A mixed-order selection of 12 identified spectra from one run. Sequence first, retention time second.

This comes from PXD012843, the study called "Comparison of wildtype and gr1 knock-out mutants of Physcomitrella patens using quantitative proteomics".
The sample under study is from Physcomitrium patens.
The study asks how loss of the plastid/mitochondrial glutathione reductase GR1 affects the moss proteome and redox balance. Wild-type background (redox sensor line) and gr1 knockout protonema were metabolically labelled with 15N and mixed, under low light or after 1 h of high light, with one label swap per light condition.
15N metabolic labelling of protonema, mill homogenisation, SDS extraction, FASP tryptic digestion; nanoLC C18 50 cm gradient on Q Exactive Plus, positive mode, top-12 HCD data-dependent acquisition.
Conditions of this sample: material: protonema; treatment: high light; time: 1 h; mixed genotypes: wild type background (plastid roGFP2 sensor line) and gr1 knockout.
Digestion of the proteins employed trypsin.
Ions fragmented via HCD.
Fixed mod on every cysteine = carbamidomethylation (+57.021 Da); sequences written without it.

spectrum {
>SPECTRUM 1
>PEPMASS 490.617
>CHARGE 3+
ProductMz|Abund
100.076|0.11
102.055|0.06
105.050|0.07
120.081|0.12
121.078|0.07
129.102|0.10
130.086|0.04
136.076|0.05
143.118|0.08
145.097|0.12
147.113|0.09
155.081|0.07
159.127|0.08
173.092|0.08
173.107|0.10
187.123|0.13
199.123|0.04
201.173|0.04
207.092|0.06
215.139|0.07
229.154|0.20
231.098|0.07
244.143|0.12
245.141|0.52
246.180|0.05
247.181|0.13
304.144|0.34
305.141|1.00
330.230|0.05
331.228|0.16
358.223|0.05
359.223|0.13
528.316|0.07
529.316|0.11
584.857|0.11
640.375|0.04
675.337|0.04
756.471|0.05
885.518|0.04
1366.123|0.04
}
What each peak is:
- 229.154: y2-NH3+
- 145.097: a2+
- 584.857: y10++
- 529.316: y4+
- 129.102: y1-H2O+
- 147.113: y1+
- 173.092: b2+
- 528.316: y9++
- 155.081: b2-H2O+
- 102.055: E immonium
- 246.180: y2+
- 756.471: y6+
- 640.375: y5-NH3+
- 130.086: y1-NH3+
- 885.518: y7+
ID: ATELGLEVKPWVK - very high, 99%
tR = 129.0 min

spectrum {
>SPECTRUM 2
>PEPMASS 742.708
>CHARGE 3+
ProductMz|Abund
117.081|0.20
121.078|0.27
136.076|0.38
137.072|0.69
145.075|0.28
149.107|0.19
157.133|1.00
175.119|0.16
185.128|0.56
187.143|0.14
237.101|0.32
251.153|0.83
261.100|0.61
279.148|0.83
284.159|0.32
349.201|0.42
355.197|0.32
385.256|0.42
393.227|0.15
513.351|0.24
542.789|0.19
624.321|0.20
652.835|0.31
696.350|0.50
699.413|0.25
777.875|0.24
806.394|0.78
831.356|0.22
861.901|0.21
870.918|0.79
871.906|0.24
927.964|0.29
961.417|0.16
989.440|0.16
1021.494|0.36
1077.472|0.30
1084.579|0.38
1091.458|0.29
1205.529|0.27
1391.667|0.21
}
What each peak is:
- 157.133: a2+
- 870.918: y16++
- 806.394: y15++
- 185.128: b2+
- 696.350: y13++
- 385.256: y3+
- 136.076: Y immonium
- 1084.579: y10+
- 1021.494: y19++
- 355.197: b4-H2O+
- 652.835: y12++
- 699.413: y6+
- 777.875: y14++
- 513.351: y4+
- 861.901: y16-H2O++
- 624.321: y11++
- 542.789: y10++
- 175.119: y1+
ID: ALSTLEGYSGYGAEQGEKPLR - very high, 99%
tR = 116.9 min

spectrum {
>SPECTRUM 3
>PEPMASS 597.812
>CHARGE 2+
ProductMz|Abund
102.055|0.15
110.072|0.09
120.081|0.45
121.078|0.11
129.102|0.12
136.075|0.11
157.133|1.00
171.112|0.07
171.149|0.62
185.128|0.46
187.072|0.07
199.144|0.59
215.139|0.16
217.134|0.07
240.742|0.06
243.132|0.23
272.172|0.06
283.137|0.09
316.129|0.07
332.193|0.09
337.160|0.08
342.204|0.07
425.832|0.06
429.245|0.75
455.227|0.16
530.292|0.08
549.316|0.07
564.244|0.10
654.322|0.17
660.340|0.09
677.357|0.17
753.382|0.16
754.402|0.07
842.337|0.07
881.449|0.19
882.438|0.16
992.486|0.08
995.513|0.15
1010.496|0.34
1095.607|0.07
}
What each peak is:
- 157.133: a2+
- 429.245: y4+
- 185.128: b2+
- 120.081: F immonium
- 1010.496: y9+
- 243.132: internal IE
- 881.449: y8+
- 677.357: y6+
- 215.139: internal IE-CO
- 102.055: E immonium
- 129.102: y1-H2O+
- 283.137: internal PGQ
- 660.340: y6-NH3+
- 332.193: y3+
- 530.292: y5+
- 992.486: y9-H2O+
- 187.072: internal EG
ID: AIEGFFTPGQK - very high, 99%
tR = 124.8 min

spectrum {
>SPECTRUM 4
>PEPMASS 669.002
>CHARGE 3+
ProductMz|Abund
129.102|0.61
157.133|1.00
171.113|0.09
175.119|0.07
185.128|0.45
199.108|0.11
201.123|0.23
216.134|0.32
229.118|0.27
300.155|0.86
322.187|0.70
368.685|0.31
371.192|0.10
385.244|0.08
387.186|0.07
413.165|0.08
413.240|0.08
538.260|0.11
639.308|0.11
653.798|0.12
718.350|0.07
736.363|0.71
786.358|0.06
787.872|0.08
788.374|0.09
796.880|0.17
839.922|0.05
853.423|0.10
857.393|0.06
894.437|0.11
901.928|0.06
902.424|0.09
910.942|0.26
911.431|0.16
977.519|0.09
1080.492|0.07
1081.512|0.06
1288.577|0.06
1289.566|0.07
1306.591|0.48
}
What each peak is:
- 157.133: a2+
- 300.155: b3+
- 736.363: y6+
- 322.187: y2+
- 1306.591: y12+
- 185.128: b2+
- 216.134: internal SK
- 368.685: y6++
- 229.118: internal LD
- 910.942: y17++
- 201.123: internal LD-CO
- 796.880: y15++
- 653.798: y12++
- 199.108: internal TP
- 639.308: y5+
- 538.260: y4+
- 894.437: y8+
- 853.423: y16++
- 902.424: y17-NH3++
- 788.374: y15-NH3++
- 171.113: internal TP-CO
- 413.165: internal PEGE
- 385.244: a4+
- 787.872: y15-H2O++
- 413.240: b4+
- 175.119: y1+
- 1080.492: y10+
- 387.186: internal DLAS
- 1289.566: y12-NH3+
- 718.350: y6-H2O+
- 1288.577: y12-H2O+
- 901.928: y17-H2O++
ID: ALDLASKPEGEGTPTTDFR - very high, 99%
tR = 110.7 min

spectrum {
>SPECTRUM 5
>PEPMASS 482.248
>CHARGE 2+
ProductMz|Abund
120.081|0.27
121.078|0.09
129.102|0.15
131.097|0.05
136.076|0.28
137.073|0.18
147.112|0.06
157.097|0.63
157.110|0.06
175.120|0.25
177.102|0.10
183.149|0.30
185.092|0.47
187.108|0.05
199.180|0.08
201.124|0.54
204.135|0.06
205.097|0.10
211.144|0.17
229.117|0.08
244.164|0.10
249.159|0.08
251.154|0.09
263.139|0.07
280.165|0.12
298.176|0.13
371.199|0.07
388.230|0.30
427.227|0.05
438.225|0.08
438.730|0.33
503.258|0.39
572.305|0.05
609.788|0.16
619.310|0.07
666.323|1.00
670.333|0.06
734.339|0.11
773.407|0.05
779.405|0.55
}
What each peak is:
- 666.323: y5+
- 157.097: a2+
- 779.405: y6+
- 185.092: b2+
- 503.258: y4+
- 438.730: y7++
- 183.149: internal PL-CO
- 388.230: y3+
- 136.076: Y immonium
- 175.120: y1+
- 211.144: internal PL
- 298.176: b3+
- 280.165: b3-H2O+
- 371.199: y3-NH3+
ID: SPLYDVNR - very high, 99%
tR = 73.3 min

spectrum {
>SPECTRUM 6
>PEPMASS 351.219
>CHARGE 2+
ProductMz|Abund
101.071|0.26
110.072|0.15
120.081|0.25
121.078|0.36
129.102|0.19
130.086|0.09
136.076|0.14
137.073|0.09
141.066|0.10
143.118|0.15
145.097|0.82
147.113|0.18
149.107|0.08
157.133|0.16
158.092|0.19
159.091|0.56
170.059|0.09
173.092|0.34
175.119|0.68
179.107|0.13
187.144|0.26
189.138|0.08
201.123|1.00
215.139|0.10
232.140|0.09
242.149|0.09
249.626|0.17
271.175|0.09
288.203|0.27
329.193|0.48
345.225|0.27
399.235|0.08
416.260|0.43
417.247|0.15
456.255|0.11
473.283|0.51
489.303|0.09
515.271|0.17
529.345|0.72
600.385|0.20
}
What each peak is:
- 145.097: a2+
- 529.345: y5+
- 175.119: y1+
- 416.260: y4+
- 173.092: b2+
- 345.225: y3+
- 600.385: y6+
- 158.092: y1-NH3+
- 232.140: y2+
- 242.149: internal ALG
- 399.235: y4-NH3+
ID: TAIALGR - very high, 99%
tR = 54.3 min

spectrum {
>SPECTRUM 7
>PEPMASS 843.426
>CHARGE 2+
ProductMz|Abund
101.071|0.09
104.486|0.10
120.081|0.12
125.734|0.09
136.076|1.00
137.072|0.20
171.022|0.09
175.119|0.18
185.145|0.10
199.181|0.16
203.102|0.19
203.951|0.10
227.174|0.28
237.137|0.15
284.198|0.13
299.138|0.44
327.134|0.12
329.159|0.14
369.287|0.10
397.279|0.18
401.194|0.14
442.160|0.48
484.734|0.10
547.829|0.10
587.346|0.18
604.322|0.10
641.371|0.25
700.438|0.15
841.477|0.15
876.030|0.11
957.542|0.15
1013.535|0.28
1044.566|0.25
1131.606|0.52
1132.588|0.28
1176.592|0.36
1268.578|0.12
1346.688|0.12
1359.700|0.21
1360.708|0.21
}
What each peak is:
- 136.076: Y immonium
- 1131.606: y10+
- 442.160: b3+
- 299.138: a2+
- 227.174: internal LI
- 1044.566: y9+
- 1360.708: y12+ iso1
- 1359.700: y12+
- 587.346: y5+
- 175.119: y1+
- 199.181: internal LI-CO
- 700.438: y6+
- 957.542: y8+
- 327.134: b2+
- 101.071: Q immonium
ID: YYDLSSQEIGELIR - very high, 99%
tR = 158.7 min

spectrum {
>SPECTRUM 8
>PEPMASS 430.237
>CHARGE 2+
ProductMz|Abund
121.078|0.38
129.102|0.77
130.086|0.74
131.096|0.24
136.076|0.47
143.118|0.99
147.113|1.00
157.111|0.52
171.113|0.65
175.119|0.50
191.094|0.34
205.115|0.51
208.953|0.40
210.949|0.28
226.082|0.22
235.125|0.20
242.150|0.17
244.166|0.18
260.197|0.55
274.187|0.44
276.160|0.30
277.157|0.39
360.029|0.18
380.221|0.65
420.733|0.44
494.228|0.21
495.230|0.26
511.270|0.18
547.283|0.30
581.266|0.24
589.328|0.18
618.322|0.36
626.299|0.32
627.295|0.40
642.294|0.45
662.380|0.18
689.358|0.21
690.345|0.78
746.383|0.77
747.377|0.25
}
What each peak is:
- 143.118: a2+
- 746.383: y8+
- 171.113: b2+
- 175.119: y1+
- 618.322: y6+
- 547.283: y5+
- 689.358: y7+
- 242.150: b3+
ID: IGAASEVGR - very high, 99%
tR = 43.0 min

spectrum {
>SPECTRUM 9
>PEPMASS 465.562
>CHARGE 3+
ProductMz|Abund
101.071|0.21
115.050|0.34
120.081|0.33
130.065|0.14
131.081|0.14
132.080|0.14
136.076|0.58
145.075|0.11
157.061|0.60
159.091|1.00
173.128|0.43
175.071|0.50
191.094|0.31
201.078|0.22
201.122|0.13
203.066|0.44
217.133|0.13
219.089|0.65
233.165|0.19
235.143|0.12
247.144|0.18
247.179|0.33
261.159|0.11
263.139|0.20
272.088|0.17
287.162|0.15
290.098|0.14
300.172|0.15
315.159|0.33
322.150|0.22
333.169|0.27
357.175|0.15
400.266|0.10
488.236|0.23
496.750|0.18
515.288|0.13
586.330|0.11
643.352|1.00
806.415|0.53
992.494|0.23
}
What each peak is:
- 159.091: W immonium
- 643.352: y6+
- 136.076: Y immonium
- 806.415: y7+
- 175.071: a2+
- 203.066: b2+
- 173.128: internal SI-CO
- 992.494: y8+
- 488.236: y8-NH3++
- 496.750: y8++
- 272.088: b3-H2O+
- 300.172: internal IW
- 290.098: b3+
- 515.288: y4+
- 201.122: internal SI
- 586.330: y5+
- 400.266: y3+
ID: SDSIWYGADRPK - very high, 99%
tR = 81.4 min

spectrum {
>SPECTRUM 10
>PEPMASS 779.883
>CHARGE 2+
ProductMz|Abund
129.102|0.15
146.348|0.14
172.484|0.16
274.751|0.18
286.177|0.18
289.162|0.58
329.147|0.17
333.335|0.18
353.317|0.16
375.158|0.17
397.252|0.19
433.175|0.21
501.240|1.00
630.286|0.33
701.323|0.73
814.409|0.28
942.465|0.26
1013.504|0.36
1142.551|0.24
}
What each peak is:
- 501.240: y4+
- 701.323: y6+
- 289.162: y2+
- 1013.504: y9+
- 630.286: y5+
- 814.409: y7+
- 942.465: y8+
- 1142.551: y10+
- 433.175: internal ATME
- 286.177: b3+
- 329.147: internal EAQ
ID: IATMEAQLAEPDNR - very high, 99%
tR = 103.7 min

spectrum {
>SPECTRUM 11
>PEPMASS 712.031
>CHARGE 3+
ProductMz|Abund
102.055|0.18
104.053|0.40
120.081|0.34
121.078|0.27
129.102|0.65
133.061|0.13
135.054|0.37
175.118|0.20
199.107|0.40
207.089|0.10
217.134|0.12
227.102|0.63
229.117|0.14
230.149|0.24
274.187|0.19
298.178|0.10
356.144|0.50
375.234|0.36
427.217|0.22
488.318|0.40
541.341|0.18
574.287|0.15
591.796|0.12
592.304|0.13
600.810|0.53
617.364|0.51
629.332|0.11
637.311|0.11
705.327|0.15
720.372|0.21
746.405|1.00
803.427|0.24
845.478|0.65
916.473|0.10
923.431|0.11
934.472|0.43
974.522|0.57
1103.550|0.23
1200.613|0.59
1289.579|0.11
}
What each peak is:
- 746.405: y6+
- 845.478: y7+
- 227.102: internal PE
- 1200.613: y10+
- 974.522: y8+
- 600.810: y10++
- 617.364: y5+
- 356.144: internal PEE
- 934.472: b8+
- 104.053: M immonium
- 199.107: internal PT
- 488.318: y4+
- 375.234: y3+
- 120.081: F immonium
- 230.149: b2+
- 803.427: b7+
- 1103.550: y9+
- 427.217: internal PTVE
- 175.118: y1+
- 274.187: y2+
- 102.055: E immonium
- 574.287: internal PTVEF
- 705.327: internal PTVEFM
- 229.117: internal VE
- 592.304: y10-NH3++
- 591.796: y10-H2O++
- 298.178: internal PTV
- 916.473: b8-H2O+
ID: TKPTVEFMPEEVEELTVR - very high, 99%
tR = 150.7 min

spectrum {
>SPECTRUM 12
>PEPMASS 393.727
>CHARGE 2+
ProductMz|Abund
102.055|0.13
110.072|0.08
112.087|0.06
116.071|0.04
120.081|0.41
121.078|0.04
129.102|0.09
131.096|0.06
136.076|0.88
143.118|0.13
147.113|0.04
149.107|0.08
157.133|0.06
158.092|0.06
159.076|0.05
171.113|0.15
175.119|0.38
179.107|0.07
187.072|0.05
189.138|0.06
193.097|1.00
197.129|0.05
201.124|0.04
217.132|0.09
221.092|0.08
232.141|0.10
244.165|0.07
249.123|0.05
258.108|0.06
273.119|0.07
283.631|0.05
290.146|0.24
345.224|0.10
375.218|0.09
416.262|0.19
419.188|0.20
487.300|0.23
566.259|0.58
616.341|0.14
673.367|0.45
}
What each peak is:
- 673.367: y7+
- 175.119: y1+
- 487.300: y5+
- 416.262: y4+
- 171.113: b2+
- 616.341: y6+
- 102.055: E immonium
- 143.118: a2+
- 345.224: y3+
- 232.141: y2+
- 112.087: R-NH3 immonium
- 158.092: y1-NH3+
- 258.108: internal GEA
ID: LGEAALGR - very high, 99%
tR = 59.2 min